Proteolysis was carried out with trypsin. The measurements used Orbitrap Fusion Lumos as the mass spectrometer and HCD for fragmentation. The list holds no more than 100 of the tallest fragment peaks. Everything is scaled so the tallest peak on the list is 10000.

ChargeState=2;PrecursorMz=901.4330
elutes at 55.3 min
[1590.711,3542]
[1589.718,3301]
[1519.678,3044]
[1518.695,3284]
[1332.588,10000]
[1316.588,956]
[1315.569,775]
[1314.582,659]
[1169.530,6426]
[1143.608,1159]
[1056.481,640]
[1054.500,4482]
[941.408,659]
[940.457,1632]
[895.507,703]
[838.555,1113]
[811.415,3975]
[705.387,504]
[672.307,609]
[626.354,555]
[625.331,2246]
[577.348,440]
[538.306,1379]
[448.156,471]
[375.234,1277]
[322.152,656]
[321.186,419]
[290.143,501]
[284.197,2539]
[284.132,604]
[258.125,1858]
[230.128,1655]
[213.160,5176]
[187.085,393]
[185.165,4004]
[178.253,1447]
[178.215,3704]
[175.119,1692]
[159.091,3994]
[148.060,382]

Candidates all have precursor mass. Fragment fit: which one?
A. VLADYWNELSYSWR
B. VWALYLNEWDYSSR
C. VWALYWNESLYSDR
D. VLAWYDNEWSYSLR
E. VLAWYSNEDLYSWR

Option D. Matches among the b and y ions: 8 for A, 3 for B, 4 for C, 13 for D and 7 for E.

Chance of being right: 99%
Ions assigned:
  1332.588 y10
  1169.530 y9
  213.160 b2
  1054.500 y8
  185.165 a2
  159.091 imm W
  811.415 y6
  1590.711 y12+i
  1589.718 y12
  1518.695 y11
  284.197 b3
  625.331 y5
  258.125 internal AW
  175.119 y1
  230.128 internal AW-CO
  940.457 y7
  538.306 y4
  375.234 y3
  1315.569 y10-NH3
  1314.582 y10-H2O